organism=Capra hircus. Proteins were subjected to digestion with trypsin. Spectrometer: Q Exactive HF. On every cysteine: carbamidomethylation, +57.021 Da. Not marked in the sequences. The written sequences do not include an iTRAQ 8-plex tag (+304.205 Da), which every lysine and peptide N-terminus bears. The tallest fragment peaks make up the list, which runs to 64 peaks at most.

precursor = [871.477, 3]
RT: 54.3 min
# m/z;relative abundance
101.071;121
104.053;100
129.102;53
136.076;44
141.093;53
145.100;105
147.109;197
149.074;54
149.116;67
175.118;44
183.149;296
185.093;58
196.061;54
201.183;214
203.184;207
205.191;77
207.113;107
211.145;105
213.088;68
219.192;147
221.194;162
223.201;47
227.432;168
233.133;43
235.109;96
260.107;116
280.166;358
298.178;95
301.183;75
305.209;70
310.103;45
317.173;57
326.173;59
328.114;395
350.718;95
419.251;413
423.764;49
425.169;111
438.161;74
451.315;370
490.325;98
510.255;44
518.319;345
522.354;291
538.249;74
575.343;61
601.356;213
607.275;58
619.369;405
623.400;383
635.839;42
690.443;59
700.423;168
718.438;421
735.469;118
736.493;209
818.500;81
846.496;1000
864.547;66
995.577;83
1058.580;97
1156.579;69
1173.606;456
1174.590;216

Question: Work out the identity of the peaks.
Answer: immonium Q at 101.071 | immonium M at 104.053 | int(PI-CO) at 183.149 | int(PD-CO) at 185.093 | int(SF-CO) at 207.113 | int(PI) at 211.145 | int(PD) at 213.088 | int(SF) at 235.109 | int(MQ) at 260.107 | int(PIS-H2O) at 280.166 | int(PIS) at 298.178 | whole tag at 305.209 | int(PDD) at 328.114 | b(1) at 419.251 | y(5)-H2O^2+ at 423.764 | y(1) at 451.315 | a(2) at 490.325 | b(2) at 518.319 | y(2) at 522.354 | int(PDDPI) at 538.249 | b(3)-H2O at 601.356 | b(3) at 619.369 | y(3) at 623.400 | a(4) at 690.443 | b(4)-H2O at 700.423 | b(4) at 718.438 | y(4) at 736.493 | a(5) at 818.500 | b(5) at 846.496 | y(5) at 864.547 | y(6) at 995.577 | b(7) at 1058.580 | b(8)-NH3 at 1156.579 | b(8) at 1173.606

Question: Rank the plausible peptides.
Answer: NVTVQPDDPISFMQLTAK
Assignment confidence: almost certain

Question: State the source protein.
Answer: Coatomer subunit beta (COPB1, A0A452EUP0), residues 662 to 679 (not unique: other genes encoding it, 2).

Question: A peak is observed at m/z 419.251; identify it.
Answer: Ion: b(1). m/z: 419.251. Corresponds to the first residue (N), charge 1+.

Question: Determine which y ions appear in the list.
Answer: y1, y2, y3, y4, y5 and y6.

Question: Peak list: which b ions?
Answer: b1, b2, b3, b4, b5, b7 and b8.